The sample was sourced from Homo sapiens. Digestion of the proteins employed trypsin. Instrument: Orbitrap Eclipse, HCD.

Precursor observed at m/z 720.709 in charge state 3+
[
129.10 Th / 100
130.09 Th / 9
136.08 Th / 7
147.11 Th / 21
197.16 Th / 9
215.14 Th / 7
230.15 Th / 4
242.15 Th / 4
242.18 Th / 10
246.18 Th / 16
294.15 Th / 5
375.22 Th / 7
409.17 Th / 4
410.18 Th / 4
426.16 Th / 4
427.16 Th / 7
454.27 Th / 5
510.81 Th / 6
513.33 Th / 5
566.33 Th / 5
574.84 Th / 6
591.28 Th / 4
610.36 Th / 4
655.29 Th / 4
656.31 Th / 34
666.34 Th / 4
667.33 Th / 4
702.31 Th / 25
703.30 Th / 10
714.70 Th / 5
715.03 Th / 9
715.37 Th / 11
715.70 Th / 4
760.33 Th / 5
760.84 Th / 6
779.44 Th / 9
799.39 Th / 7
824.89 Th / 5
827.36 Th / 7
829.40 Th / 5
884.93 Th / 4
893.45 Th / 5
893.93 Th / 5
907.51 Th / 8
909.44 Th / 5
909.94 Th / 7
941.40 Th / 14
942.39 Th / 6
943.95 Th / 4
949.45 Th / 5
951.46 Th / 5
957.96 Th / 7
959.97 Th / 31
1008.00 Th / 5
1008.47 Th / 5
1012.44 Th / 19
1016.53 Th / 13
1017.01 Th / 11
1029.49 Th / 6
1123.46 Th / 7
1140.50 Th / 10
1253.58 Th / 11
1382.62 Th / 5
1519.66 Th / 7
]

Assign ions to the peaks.
y1 at 147.11, y2 at 246.18, y3 at 375.22, y5 at 667.33, y6 at 827.36, y7 at 941.40, y8 at 1012.44, y9 at 1140.50, y10 at 1253.58, y11 at 1382.62, y12 at 1519.66, y12²⁺ at 760.33, y15²⁺ at 909.44, y16²⁺ at 959.97, y17²⁺ at 1016.53, b2 at 242.18, b5 at 513.33, b8²⁺ at 454.27, b9²⁺ at 510.81, b10²⁺ at 574.84, b11²⁺ at 610.36, b15²⁺ at 893.45, b16²⁺ at 957.96, y1-H2O at 129.10, y1-NH3 at 130.09, y9-NH3 at 1123.46, y16-NH3²⁺ at 951.46, y17-NH3²⁺ at 1008.00, b10-NH3²⁺ at 566.33, b15-NH3²⁺ at 884.93, b16-NH3²⁺ at 949.45, precursor-H2O³⁺ at 714.70, precursor-NH3³⁺ at 715.03, LT internal at 215.14, LQ internal at 242.15, imm(Y) at 136.08, y12²⁺ iso1 at 760.84, y15²⁺ iso1 at 909.94

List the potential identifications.
KLTGIKHELQANC[Carbamidomethyl]YEEVK
Estimated confidence: almost certain
Close rivals: none in contention

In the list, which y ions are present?
y1, y2, y3, y5, y6, y7, y8, y9, y10, y11, y12, y15, y16 and y17.

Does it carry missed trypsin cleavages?
2 altogether: after K1 and K6.

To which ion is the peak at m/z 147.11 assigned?
m/z 147.11 is labelled y1, which refers to the last residue (K), charge 1+.